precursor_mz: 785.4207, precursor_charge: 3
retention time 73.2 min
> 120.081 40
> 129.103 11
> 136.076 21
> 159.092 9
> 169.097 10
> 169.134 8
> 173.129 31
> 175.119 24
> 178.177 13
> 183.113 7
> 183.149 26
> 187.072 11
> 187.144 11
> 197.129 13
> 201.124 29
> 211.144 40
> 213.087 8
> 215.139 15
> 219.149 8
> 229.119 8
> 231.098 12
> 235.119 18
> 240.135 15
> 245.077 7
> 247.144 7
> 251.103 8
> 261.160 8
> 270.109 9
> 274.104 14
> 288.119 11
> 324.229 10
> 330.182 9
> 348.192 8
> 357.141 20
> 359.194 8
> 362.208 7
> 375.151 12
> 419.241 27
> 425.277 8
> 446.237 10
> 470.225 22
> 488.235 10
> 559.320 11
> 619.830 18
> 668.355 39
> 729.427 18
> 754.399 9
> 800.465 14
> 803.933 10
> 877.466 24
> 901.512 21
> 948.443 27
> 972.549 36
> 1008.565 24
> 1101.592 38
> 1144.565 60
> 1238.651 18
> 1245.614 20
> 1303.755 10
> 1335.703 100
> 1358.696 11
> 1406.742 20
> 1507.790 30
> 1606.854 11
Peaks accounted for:
| m/z | ion |
|---|---|
| 175.119 | y(1) +R |
| 446.237 | y(4) +GVN(deam) |
| 559.320 | y(5) +I |
| 729.427 | y(7) +GI |
| 800.465 | y(8) +A |
| 901.512 | y(9) +T |
| 972.549 | y(10) +A |
| 1101.592 | y(11) +E |
| 1238.651 | y(12) +H |
| 619.830 | y(12)²⁺ |
| 1335.703 | y(13) +P |
| 668.355 | y(13)²⁺ |
| 1406.742 | y(14) +A |
| 1507.790 | y(15) +T |
| 754.399 | y(15)²⁺ |
| 1606.854 | y(16) +V |
| 803.933 | y(16)²⁺ |
| 877.466 | y(17)²⁺ +F |
| 201.124 | b(2) +IS |
| 488.235 | b(5) +GET |
| 183.113 | b(2)-H2O |
| 240.135 | b(3)-H2O |
| 470.225 | b(5)-H2O |
| 173.129 | a(2) |
| 169.097 | internal-AP |
| 187.072 | internal-GE |
| 187.144 | internal-TI-CO |
| 197.129 | internal-TI-H2O |
| 213.087 | internal-ET-H2O |
| 215.139 | internal-TI |
| 219.149 | internal-FV-CO |
| 231.098 | internal-ET |
| 235.119 | internal-PH |
| 247.144 | internal-FV |
| 261.160 | internal-IF |
| 270.109 | internal-GET-H2O |
| 274.104 | internal-SGE |
| 288.119 | internal-GET |
| 330.182 | internal-FVT-H2O |
| 348.192 | internal-FVT |
| 362.208 | internal-TIF |
| 375.151 | internal-SGET |
| 120.081 | imm. F |
Matches:
  ISGETIFVTAPHEATAGIIGVN(deam)R	0.95
Modifications: deamidation on N22
Calculated monoisotopic mass: 2353.2278 Da
Matched intensity: 68%
Bonds covered: 16 of 22
Observed mass: 2353.240 Da

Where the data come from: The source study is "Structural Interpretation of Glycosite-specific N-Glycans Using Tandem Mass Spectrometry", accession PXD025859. Experimental condition: organism: Mus musculus; material: brain; treatment: sialidase. Peptides were generated by digestion with trypsin. Fragmentation: HCD; instrument: Orbitrap Fusion Lumos.